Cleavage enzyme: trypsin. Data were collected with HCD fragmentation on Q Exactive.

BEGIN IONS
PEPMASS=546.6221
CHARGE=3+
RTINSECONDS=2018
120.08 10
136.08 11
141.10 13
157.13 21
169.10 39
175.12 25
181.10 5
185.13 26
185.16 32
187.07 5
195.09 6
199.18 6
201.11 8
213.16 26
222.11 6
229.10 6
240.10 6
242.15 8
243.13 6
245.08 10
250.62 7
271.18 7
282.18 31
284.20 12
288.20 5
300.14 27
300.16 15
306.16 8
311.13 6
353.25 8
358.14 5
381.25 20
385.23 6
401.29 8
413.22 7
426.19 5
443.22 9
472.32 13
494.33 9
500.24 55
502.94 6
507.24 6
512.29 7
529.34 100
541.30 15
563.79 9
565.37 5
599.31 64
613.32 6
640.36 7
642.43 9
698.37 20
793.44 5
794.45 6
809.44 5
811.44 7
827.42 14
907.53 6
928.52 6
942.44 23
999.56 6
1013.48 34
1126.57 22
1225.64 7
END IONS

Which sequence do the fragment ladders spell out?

The neutral mass of the precursor (m/z 546.6221, 3+) is 1636.844 Da.

The y ions, taken from the C-terminus, build up from water plus a proton (19.018):
y1 175.12: +156.10 = R
y2 306.16: +131.04 = M
y3 443.22: +137.06 = H
y4 500.24: +57.02 = G
y5 599.31: +99.07 = V
y6 698.37: +99.06 = V
y7 827.42: +129.05 = E
y8 942.44: +115.02 = D
y9 1013.48: +71.04 = A
y10 1126.57: +113.09 = L/I
y11 1225.64: +99.07 = V
Step from the final y ion to the whole peptide (MH+): 412.21 = a gap, left open

b-ion series, N-terminus onward, starting at 1.007 (a proton):
b2 229.10: +228.09 = possibly D + L/I, or E + V, or M + P, or N + N (order not shown)
b3 300.14: +71.04 = A
b4 413.22: +113.08 = L/I
b5 512.29: +99.07 = V
b(n) 811.44: +299.15 = possibly L/I + W (order not shown)

Together the steps give (228.09 Da)ALVLADEVVGHMR, with each open stretch written as its mass. L stands for leucine or isoleucine, which have the same mass.

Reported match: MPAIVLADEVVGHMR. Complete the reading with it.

228.09 Da is MP, whose residues add up to 228.093.
Peptide mass: 1636.843 Da (calculated).

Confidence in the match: 0.99
Labelled peaks: 141.10 is internal PA-CO, 157.13 is internal AI-CO, 169.10 is internal PA, 175.12 is y1, 185.13 is internal AI, 185.16 is internal IV-CO, 187.07 is internal AD, 195.09 is internal GH, 201.11 is a2, 213.16 is internal IV, 222.11 is y3 2+, 229.10 is b2, 245.08 is internal DE, 250.62 is y4 2+, 282.18 is internal PAI, 284.20 is internal AIV, 300.14 is b3, 300.16 is y5 2+, 306.16 is y2, 381.25 is internal PAIV, 385.23 is a4, 413.22 is b4, 426.19 is y3-NH3, 443.22 is y3, 494.33 is internal PAIVL, 500.24 is y4, 502.94 is y14 3+, 507.24 is y9 2+, 512.29 is b5, 563.79 is y10 2+, 565.37 is internal PAIVLA, 599.31 is y5, 613.32 is y11 2+, 698.37 is y6, 811.44 is b8, 827.42 is y7, 942.44 is y8, 1013.48 is y9, 1126.57 is y10, 1225.64 is y11
Likely also present: LLDQAVAGDNIGALLR (3+, m/z 546.98): 288.20 is y2, 401.29 is y3, 472.32 is y4, 529.34 is y5, 541.30 is b5, 640.36 is b6, 642.43 is y6, 928.52 is y9, 999.56 is y10